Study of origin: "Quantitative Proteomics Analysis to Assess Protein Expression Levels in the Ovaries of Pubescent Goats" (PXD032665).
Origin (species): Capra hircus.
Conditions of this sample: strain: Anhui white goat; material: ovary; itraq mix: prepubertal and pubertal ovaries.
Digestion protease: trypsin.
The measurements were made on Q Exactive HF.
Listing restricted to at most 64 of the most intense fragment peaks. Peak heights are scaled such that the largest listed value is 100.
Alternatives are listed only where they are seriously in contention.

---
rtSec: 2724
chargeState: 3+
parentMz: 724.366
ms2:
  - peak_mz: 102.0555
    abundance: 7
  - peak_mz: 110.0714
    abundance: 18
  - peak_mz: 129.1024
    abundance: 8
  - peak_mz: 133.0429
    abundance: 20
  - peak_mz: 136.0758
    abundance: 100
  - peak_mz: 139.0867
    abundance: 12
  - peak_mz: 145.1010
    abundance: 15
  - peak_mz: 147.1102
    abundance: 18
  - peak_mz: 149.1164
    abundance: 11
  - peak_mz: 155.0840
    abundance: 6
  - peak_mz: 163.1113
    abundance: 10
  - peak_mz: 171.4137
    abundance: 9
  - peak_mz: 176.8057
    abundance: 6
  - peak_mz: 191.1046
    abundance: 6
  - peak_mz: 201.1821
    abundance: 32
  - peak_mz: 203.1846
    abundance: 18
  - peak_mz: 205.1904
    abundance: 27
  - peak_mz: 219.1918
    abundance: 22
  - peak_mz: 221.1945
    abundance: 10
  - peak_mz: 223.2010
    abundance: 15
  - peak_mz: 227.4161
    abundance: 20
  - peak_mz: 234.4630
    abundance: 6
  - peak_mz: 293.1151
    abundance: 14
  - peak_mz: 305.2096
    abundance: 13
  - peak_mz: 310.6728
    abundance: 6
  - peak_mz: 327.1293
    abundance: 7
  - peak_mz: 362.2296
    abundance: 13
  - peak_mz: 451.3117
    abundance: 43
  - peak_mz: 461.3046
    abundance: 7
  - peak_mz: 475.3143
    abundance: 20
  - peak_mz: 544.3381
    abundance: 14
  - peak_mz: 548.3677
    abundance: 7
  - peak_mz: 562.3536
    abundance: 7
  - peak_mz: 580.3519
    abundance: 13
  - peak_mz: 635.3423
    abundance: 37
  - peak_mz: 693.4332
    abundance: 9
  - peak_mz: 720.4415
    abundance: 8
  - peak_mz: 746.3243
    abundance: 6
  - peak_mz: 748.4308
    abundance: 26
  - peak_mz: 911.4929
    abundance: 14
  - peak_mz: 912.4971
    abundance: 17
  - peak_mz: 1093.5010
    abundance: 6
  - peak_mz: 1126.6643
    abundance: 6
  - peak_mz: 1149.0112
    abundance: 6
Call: (+304.21)-GLC(+57.02)LYYEDC(+57.02)IEK(+304.21), near certain, 99%
PTMs: an iTRAQ 8-plex tag on the N-terminus, carbamidomethylation on C3, carbamidomethylation on C9 and an iTRAQ 8-plex tag on K12; Molecular formula: C82[13C]14H151N21[15N]2O29S2; Explained intensity: 46%; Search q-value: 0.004; Organism: Capra hircus
Peak labels: immonium C(cam) at 133.0429, immonium Y at 136.0758, tag ion at 305.2096, YY internal at 327.1293, b1 at 362.2296, y1 at 451.3117, b2 at 475.3143, y2-H2O at 562.3536, y2 at 580.3519, b3 at 635.3423, y3 at 693.4332, b4 at 748.4308, b5 at 911.4929